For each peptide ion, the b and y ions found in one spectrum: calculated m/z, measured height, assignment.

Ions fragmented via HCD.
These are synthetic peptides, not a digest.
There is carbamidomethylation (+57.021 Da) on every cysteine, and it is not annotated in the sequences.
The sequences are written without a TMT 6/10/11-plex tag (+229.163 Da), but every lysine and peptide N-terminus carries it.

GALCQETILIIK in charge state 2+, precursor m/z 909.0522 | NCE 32
287.192/0.09 [b1] 358.229/0.25 [b2] 376.276/1.00 [y1] 471.313/0.30 [b3] 489.360/0.50 [y2] 602.444/0.34 [y3] 631.344/0.14 [b4] 715.528/0.28 [y4]
759.402/0.15 [b5] 828.612/0.11 [y5] 929.660/0.15 [y6] 989.492/0.27 [b7] 1102.576/0.38 [b8] 1186.761/0.13 [y8] 1215.661/0.48 [b9] 1328.745/0.38 [b10]
1346.792/0.13 [y9] 1441.829/0.23 [b11] 1459.876/0.09 [y10]

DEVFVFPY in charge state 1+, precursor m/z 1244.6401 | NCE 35
279.134/0.07 [y2] 345.197/0.11 [b1] 426.202/0.02 [y3] 474.240/0.41 [b2] 573.308/0.52 [b3] 720.377/1.00 [b4] 819.445/0.57 [b5] 966.513/0.17 [b6]

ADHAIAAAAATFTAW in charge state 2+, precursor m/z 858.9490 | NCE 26
205.097/0.11 [y1] 276.134/0.09 [y2] 377.182/0.08 [y3] 416.234/0.04 [b2] 440.248/0.23 [b7++] 475.766/0.53 [b8++] 511.285/0.98 [b9++] 524.250/0.08 [y4]
546.804/1.00 [b10++] 553.293/0.02 [b3] 597.327/0.77 [b11++] 624.330/0.06 [b4] 625.298/0.04 [y5] 670.862/0.08 [b12++] 696.335/0.02 [y6] 721.385/0.40 [b13++]
737.414/0.13 [b5] 756.904/0.09 [b14++] 808.451/0.09 [b6] 879.489/0.13 [b7] 950.526/0.15 [b8] 1021.563/0.13 [b9] 1092.600/0.15 [b10] 1193.648/0.06 [b11]

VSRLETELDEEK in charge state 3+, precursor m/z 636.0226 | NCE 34
286.690/0.17 [b3++] 329.239/0.13 [b1] 343.232/0.02 [b4++] 375.198/0.02 [y4++] 376.276/0.43 [y1] 407.753/0.24 [b5++] 416.271/0.03 [b2] 431.740/0.02 [y5++]
458.277/0.05 [b6++] 505.318/0.34 [y2] 522.798/0.37 [b7++] 579.340/0.12 [b8++] 634.361/0.81 [y3] 636.854/1.00 [b9++] 701.375/0.13 [b10++] 749.388/0.38 [y4]
765.896/0.11 [b11++] 789.415/0.04 [y11++] 862.472/0.18 [y5] 991.515/0.04 [y6] 1044.589/0.03 [b7] 1092.562/0.05 [y7] 1272.700/0.03 [b9]

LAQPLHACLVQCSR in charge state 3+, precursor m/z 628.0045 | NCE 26
175.119/0.07 [y1] 262.151/0.03 [y2] 343.254/0.07 [b1] 414.291/0.10 [b2] 422.182/0.09 [y3] 445.276/0.87 [b6++] 480.795/0.46 [b7++] 497.234/0.01 [y8++]
542.350/0.96 [b3] 550.240/0.22 [y4] 560.810/0.31 [b8++] 565.763/0.60 [y9++] 617.352/0.24 [b9++] 639.403/0.06 [b4] 649.309/0.31 [y5] 666.887/0.16 [b10++]
670.832/0.11 [y11++] 730.916/0.07 [b11++] 752.487/1.00 [b5] 762.393/0.26 [y6] 770.380/0.03 [y13++] 810.931/0.02 [b12++] 854.447/0.03 [b13++] 889.546/0.04 [b6]
922.423/0.63 [y7] 960.583/0.02 [b7] 993.460/0.89 [y8] 1130.519/0.32 [y9] 1243.603/0.02 [y10] 1340.656/0.02 [y11]

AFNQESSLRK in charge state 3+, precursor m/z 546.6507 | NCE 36
266.692/0.02 [y2++] 301.207/0.30 [b1] 323.234/0.05 [y3++] 366.750/0.04 [y4++] 376.276/0.57 [y1] 410.266/1.00 [y5++] 448.276/0.30 [b2] 474.787/0.03 [y6++]
538.817/0.06 [y7++] 562.319/0.38 [b3] 595.838/0.14 [y8++] 631.838/0.18 [b9++] 669.372/0.44 [y9++] 690.377/0.35 [b4] 819.420/0.44 [b5] 906.452/0.09 [b6]
948.568/0.05 [y6] 993.484/0.12 [b7] 1076.626/0.03 [y7] 1190.669/0.04 [y8] 1337.737/0.02 [y9]